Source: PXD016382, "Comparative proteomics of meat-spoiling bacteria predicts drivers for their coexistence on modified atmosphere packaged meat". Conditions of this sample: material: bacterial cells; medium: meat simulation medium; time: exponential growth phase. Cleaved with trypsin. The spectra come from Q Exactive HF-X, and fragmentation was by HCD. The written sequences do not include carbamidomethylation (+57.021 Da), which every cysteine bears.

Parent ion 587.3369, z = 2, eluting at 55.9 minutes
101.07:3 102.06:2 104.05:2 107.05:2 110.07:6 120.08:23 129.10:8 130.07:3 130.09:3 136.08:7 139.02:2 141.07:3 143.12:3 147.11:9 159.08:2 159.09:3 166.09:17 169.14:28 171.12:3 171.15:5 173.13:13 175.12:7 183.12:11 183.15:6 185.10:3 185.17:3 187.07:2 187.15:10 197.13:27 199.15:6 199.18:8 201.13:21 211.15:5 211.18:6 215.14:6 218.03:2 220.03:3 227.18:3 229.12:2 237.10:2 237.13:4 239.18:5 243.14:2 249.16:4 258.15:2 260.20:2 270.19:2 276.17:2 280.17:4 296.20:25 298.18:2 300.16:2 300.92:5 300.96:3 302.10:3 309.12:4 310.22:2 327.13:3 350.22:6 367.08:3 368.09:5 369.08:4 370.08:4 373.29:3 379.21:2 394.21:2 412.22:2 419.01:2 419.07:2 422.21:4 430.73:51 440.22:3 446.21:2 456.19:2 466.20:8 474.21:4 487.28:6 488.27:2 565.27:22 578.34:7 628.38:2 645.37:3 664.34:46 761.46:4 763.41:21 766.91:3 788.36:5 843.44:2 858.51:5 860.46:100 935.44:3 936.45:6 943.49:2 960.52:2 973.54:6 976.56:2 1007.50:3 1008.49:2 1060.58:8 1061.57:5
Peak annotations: [(175.12, "y1"), (466.20, "y3"), (565.27, "y4"), (664.34, "y5"), (763.41, "y6"), (860.46, "y7"), (430.73, "y7^2"), (973.54, "y8"), (487.28, "y8^2"), (1060.58, "y9"), (201.13, "b2"), (843.44, "y7-NH3"), (183.12, "b2-H2O"), (296.20, "b3-H2O"), (173.13, "a2"), (169.14, "int(PV-CO)"), (171.15, "int(VV-CO)"), (183.15, "int(LP-CO)"), (197.13, "int(PV)"), (199.15, "int(VV)"), (211.15, "int(LP)"), (280.17, "int(SLP-H2O)"), (298.18, "int(SLP)"), (310.22, "int(LPV)"), (104.05, "Imm-M")]
Peptide call: ISLPVVVCMR
Estimated probability: 99%
Elemental formula: C51H92N14O13S2; Theoretical neutral mass: 1172.6410 Da; Mass error: +15.6 ppm; Matched intensity: 60%; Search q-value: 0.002; Source protein: Energy-coupling factor transporter transmembrane protein EcfT (BTBSAS_90048, A0A1D2LPL0); Residues: 121-130; Taxon: Brochothrix thermosphacta; Observed mass: 1172.659 Da; Order not fixed by the main ion series: C8-M9